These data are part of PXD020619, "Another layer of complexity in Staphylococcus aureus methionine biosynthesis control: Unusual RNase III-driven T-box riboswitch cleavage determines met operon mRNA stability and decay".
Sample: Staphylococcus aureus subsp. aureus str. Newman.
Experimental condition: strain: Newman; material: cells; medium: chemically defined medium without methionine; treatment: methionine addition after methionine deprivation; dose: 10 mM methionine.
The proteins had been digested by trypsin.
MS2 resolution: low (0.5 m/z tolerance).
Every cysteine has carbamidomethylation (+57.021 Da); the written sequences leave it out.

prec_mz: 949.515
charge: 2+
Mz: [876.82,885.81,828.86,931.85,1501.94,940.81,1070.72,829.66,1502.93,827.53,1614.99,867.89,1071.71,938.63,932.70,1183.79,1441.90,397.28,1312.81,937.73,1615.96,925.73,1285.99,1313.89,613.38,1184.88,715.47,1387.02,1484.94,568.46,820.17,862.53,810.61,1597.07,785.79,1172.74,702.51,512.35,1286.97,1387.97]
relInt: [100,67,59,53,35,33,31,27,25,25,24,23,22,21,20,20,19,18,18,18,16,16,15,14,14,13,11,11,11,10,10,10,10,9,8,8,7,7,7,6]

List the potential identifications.
KISKEELDQTLTDLHK
Match probability: 99%

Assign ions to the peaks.
876.82 is b15++ or y15-H2O++, 885.81 is y15++, 828.86 is y14++ or b7, 1501.94 is b13, 940.81 is p-H2O++, 1070.72 is y9, 1502.93 is b13 M+1, 827.53 is y7, 1614.99 is b14, 1071.71 is b9, 938.63 is y8-NH3, 1183.79 is y10, 1441.90 is y12, 397.28 is y3, 1312.81 is y11, 937.73 is y8-H2O, 1615.96 is b14 M+1, 925.73 is b8-H2O, 1313.89 is y11 M+1, 613.38 is y5, 1184.88 is y10 M+1, 715.47 is b6, 1387.02 is b12, 1484.94 is b13-NH3, 568.46 is b5-H2O, 820.17 is y14-H2O++, 810.61 is b7-H2O or y7-NH3, 1597.07 is b14-H2O, 785.79 is y13++, 1172.74 is b10, 512.35 is y4, 1387.97 is b12 M+1

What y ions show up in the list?
y3, y4, y5, y7, y9, y10, y11, y12, y13 and y15.

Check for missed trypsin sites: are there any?
2 altogether: after K1 and K4.